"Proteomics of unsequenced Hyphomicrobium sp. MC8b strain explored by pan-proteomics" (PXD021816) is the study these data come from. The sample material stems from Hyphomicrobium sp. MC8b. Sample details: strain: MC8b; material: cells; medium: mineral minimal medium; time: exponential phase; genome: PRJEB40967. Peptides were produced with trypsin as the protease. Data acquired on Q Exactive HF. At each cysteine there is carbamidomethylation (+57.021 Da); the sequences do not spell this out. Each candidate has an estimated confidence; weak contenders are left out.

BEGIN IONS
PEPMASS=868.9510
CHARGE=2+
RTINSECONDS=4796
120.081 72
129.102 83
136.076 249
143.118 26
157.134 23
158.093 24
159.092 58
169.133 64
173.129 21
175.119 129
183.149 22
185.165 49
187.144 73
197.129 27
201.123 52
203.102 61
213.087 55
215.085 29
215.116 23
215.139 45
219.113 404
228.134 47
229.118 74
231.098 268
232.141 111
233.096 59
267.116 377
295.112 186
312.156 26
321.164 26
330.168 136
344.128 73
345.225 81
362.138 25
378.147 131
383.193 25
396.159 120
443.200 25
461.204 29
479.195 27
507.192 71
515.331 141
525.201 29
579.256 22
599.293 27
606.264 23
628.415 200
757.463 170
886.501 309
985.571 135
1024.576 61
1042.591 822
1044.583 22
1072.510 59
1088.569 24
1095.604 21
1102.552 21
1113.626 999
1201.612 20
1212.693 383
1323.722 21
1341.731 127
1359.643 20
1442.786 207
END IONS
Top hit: YMTEVAGVEELGLIGR - confident, 99%
Mods: none
Elemental formula: C76H125N19O25S
Monoisotopic mass: 1735.8815 Da
Mass error: +3.4 ppm
Share of listed intensity explained: 82%
Backbone bonds with an ion: 13 of 15
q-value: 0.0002
Precursor neutral mass: 1735.887 Da
Fragment ions:
136.076,imm. Y
158.093,y1-NH3
175.119,y1
201.123,int. EV-CO
203.102,int. TE-CO
213.087,int. TE-H2O
215.085,int. MT-H2O
215.116,y2-NH3
228.134,int. VAG
229.118,int. EV
231.098,int. TE
232.141,y2
233.096,int. MT
267.116,a2
295.112,b2
312.156,int. TEV-H2O
330.168,int. TEV
344.128,int. MTE-H2O
345.225,y3
362.138,int. MTE
378.147,b3-H2O
396.159,b3
461.204,int. MTEV
507.192,b4-H2O
515.331,y5
525.201,b4
606.264,b5-H2O
628.415,y6
757.463,y7
886.501,y8
985.571,y9
1024.576,y10-H2O
1042.591,y10
1113.626,y11
1212.693,y12
1323.722,y13-H2O
1341.731,y13
1442.786,y14